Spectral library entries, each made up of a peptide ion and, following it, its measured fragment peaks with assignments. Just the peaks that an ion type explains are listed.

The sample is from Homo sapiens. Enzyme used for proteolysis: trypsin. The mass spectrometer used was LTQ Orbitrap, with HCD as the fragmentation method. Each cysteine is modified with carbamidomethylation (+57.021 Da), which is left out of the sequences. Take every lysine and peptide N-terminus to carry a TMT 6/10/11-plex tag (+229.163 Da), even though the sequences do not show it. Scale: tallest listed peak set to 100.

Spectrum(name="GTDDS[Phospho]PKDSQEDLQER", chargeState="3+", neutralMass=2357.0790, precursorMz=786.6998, data=[(101.07,1,"imm. Q"),(175.12,13,"y1"),(217.08,2,"internal TD"),(230.17,14,"whole tag"),(287.13,1,"y2-17"),(287.19,3,"b1"),(503.26,14,"b3"),(545.30,25,"y4"),(570.34,2,"internal PKD"),(571.31,2,"b7-98^2"),(618.29,22,"b4"),(628.83,8,"b8-98^2"),(660.33,5,"y5"),(669.30,2,"b8-17^2"),(672.35,2,"b9-98^2"),(677.81,6,"b8^2"),(687.31,36,"b5-98"),(738.87,2,"y10^2"),(754.04,100,"prec-98^3"),(778.40,4,"y11-18^2"),(778.90,4,"y11-17^2"),(780.69,7,"prec-18^3"),(800.89,3,"b11-98^2"),(821.91,13,"y12-98^2"),(858.41,13,"b12-98^2"),(870.91,3,"y12^2"),(879.43,8,"y13-98^2"),(898.39,2,"b12-18^2"),(907.40,4,"b12^2"),(917.43,1,"y7"),(986.45,1,"y8-18"),(1004.46,15,"y8"),(1102.47,2,"y9-17"),(1119.49,4,"y9")])
Conf.: secure

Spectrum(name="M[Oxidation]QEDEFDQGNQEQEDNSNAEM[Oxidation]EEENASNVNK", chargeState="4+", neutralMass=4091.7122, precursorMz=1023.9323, data=[(101.07,5,"imm. Q"),(102.05,4,"imm. E"),(120.08,12,"imm. F"),(186.09,5,"internal QG"),(202.08,7,"internal NS"),(230.17,24,"whole tag"),(240.10,8,"internal QE-18"),(241.08,11,"internal EE-18"),(244.09,8,"internal DQ"),(258.11,8,"internal QE"),(259.07,7,"internal EM[Oxidation]-18"),(259.09,5,"internal EE"),(263.10,6,"internal FD"),(277.09,9,"internal EM[Oxidation]"),(300.13,6,"internal QGN"),(376.28,30,"y1"),(377.21,6,"b1"),(388.12,5,"internal EM[Oxidation]E-18"),(406.13,5,"internal EM[Oxidation]E"),(473.29,6,"y2-17"),(490.32,100,"y2"),(505.26,5,"b2"),(535.17,4,"internal EM[Oxidation]EE"),(570.31,5,"b3-64"),(589.39,34,"y3"),(634.31,12,"b3"),(685.33,13,"b4-64"),(686.40,5,"y4-17"),(703.43,34,"y4"),(749.33,18,"b4"),(773.43,6,"y5-17"),(790.46,57,"y5"),(814.37,13,"b5-64"),(861.50,23,"y6"),(878.37,41,"b5"),(958.51,5,"y7-17"),(961.44,8,"b6-64"),(975.54,17,"y7"),(1076.47,19,"b7-64"),(1087.55,5,"y8-17"),(1104.58,12,"y8"),(1140.47,23,"b7"),(1204.53,10,"b8-64"),(1233.62,7,"y9"),(1268.53,18,"b8"),(1325.55,8,"b9"),(1375.58,5,"y22-18^2")])
Conf.: secure